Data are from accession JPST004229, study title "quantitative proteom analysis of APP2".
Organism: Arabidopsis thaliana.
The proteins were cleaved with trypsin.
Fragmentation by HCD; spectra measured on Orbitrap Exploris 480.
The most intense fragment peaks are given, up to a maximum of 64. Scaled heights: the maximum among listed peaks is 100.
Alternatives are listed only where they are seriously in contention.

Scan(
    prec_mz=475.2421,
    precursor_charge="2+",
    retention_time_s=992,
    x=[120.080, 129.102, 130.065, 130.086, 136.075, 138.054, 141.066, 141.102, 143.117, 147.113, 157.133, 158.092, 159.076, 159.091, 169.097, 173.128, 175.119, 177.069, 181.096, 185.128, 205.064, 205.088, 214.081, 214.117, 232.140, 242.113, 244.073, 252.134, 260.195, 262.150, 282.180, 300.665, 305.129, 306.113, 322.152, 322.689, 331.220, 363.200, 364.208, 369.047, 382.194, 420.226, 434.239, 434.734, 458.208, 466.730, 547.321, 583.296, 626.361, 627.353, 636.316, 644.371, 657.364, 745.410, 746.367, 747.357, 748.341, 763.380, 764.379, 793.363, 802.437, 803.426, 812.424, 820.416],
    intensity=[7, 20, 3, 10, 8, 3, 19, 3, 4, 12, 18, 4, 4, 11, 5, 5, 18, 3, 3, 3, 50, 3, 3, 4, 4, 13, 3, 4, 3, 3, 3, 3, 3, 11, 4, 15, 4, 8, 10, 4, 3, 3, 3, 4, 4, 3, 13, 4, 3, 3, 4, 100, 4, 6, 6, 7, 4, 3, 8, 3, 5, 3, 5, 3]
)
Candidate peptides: {"M[Oxidation]GTPALTSR": "99%"}
Modified residues: oxidation on M1
Elemental formula: C38H68N12O14S
Precursor error: -0.2 ppm
Backbone bonds with an ion: 7 of 8
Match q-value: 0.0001
Residues the ladder does not order: A5-L6
Assigned peaks: 141.066 b2-CH4SO, 141.102 internal-PA-CO, 157.133 internal-AL-CO, 158.092 y1-NH3, 159.076 internal-GT, 169.097 internal-PA, 175.119 y1, 177.069 a2, 185.128 internal-AL, 205.064 b2, 242.113 b3-CH4SO, 262.150 y2, 282.180 internal-PAL, 306.113 b3, 322.689 y6^2, 363.200 y3, 364.208 y7-H2O^2, 466.730 parent-NH3^2, 547.321 y5, 626.361 y6-H2O, 627.353 y6-NH3, 644.371 y6, 745.410 y7, 802.437 y8